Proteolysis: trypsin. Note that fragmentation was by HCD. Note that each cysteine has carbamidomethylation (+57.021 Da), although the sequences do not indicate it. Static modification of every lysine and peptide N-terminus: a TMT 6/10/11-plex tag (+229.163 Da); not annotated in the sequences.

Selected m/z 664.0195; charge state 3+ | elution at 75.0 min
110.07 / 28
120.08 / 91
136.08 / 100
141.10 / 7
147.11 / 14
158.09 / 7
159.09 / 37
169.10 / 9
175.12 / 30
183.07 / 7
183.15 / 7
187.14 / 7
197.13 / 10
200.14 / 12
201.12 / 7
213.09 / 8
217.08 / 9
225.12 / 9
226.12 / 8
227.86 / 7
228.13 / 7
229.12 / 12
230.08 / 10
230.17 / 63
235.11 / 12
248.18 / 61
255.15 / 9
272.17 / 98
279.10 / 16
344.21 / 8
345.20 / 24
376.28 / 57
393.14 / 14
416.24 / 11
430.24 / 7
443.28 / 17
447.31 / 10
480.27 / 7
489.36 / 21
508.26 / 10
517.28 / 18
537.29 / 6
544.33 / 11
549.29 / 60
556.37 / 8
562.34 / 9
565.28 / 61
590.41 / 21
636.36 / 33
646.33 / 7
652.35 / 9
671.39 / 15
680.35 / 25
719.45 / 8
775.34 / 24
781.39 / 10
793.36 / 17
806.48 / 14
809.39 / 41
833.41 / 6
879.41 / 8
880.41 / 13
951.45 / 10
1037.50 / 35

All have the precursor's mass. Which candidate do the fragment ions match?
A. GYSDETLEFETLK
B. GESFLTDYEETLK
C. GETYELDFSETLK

Choice C (GETYELDFSETLK). Tally of matched b and y ions: 5 for A, 5 for B and 10 for C.

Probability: 99%
Ion assignments: 376.28 y1; 489.36 y2; 590.41 y3; 719.45 y4; 806.48 y5; 416.24 b2; 517.28 b3; 680.35 b4; 809.39 b5; 1037.50 b7; 652.35 a4; 781.39 a5; 120.08 Imm-F; 136.08 Imm-Y; 230.17 whole tag